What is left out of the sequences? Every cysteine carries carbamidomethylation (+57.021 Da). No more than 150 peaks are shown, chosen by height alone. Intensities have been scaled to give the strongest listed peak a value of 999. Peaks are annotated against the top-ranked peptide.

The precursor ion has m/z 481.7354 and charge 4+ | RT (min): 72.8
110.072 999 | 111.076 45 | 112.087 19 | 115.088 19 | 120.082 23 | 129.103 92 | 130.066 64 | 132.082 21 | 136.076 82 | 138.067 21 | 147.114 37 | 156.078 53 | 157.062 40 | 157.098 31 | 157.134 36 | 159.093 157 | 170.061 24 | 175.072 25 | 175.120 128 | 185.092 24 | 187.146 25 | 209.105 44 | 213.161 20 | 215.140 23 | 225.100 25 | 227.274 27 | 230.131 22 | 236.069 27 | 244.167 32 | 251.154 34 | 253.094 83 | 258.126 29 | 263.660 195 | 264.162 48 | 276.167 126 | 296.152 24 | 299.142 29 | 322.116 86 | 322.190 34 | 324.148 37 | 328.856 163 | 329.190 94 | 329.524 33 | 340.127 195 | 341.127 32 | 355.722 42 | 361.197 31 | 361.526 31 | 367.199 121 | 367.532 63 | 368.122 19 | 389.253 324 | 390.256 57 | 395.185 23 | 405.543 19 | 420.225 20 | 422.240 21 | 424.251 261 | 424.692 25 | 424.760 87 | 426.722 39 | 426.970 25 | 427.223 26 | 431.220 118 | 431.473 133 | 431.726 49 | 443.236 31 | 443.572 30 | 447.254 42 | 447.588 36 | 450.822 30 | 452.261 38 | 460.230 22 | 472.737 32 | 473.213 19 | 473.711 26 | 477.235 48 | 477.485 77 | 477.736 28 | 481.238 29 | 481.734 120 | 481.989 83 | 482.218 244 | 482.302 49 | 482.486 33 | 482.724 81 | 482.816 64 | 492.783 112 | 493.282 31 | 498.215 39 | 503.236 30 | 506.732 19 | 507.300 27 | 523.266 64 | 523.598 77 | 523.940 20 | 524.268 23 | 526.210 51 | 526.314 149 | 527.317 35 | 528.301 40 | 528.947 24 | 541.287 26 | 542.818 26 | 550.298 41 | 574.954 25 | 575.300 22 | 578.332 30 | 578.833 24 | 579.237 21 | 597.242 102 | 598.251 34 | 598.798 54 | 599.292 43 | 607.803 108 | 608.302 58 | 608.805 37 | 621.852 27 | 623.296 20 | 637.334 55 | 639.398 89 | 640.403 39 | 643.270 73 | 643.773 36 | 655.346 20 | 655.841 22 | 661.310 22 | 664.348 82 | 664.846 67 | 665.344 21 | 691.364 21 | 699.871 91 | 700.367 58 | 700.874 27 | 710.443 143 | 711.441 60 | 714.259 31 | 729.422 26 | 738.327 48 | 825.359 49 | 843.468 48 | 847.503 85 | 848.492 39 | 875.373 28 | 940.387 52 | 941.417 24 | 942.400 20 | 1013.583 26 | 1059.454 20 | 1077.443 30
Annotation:
175.120  y1 +R
276.167  y2 +T
389.253  y3 +L
526.314  y4 +H
263.660  y4++
639.398  y5 +L
710.443  y6 +A
355.722  y6++
847.503  y7 +H
424.251  y7++
492.783  y8++ +H
328.856  y8+++
550.298  y9++ +D
367.199  y9+++
607.803  y10++ +D
405.543  y10+++
664.348  y11++ +L
443.236  y11+++
699.871  y12++ +A
528.947  y13+++ +W
431.220  y14++++ +H
340.127  b3 +SDH
526.210  b4 +W
597.242  b5 +A
825.359  b7 +LD
940.387  b8 +D
1077.443  b9 +H
643.270  b11++ +HA
541.287  y9-H2O++
598.798  y10-H2O++
599.292  y10-NH3++
655.346  y11-H2O++
655.841  y11-NH3++
691.364  y12-NH3++
322.116  b3-H2O
579.237  b5-H2O
175.072  a2
498.215  a4
477.235  p-H2O++++
477.485  p-NH3++++
187.146  internal LT-CO
209.105  internal HA
215.140  internal LT
225.100  internal DH-CO
230.131  internal WA-CO
251.154  internal LH
253.094  internal DH
258.126  internal WA
296.152  internal HW-CO
322.190  internal HAL
324.148  internal HW
368.122  internal DDH
395.185  internal HWA
110.072  imm H
112.087  imm R-NH3
159.093  imm W
111.076  imm H 13C
264.162  y4++ 13C
329.190  y8+++ 13C
329.524  y8+++ 13C2
341.127  b3 13C
367.532  y9+++ 13C
390.256  y3 13C
431.473  y14++++ 13C
431.726  y14++++ 13C2
443.572  y11+++ 13C
477.736  p-NH3++++ 13C
493.282  y8++ 13C
527.317  y4 13C
608.302  y10++ 13C
608.805  y10++ 13C2
640.403  y5 13C
643.773  b11++ 13C
664.846  y11++ 13C
665.344  y11++ 13C2
700.367  y12++ 13C
700.874  y12++ 13C2
711.441  y6 13C
Call: SDHWALDDHHALHLTR
Confidence in the match: 0.99
Mods: none | Chemical formula: C84H122N28O25 | Explained intensity: 68% | Backbone bonds with an ion: 14 of 15 | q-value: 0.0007 | Measured neutral mass: 1922.912 Da | Stretches of unproven order: S1-D2

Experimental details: Sample: Homo sapiens. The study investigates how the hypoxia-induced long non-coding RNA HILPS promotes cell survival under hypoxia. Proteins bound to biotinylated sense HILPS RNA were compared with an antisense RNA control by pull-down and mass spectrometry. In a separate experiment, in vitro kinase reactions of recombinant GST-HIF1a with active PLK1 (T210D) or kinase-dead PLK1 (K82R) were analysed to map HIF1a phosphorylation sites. Sample details: material: RNA pull-down eluate; treatment: bait: biotinylated sense HILPS RNA. Proteolysis: trypsin. The peptide ions were fragmented by HCD; the mass spectrometer was Q Exactive.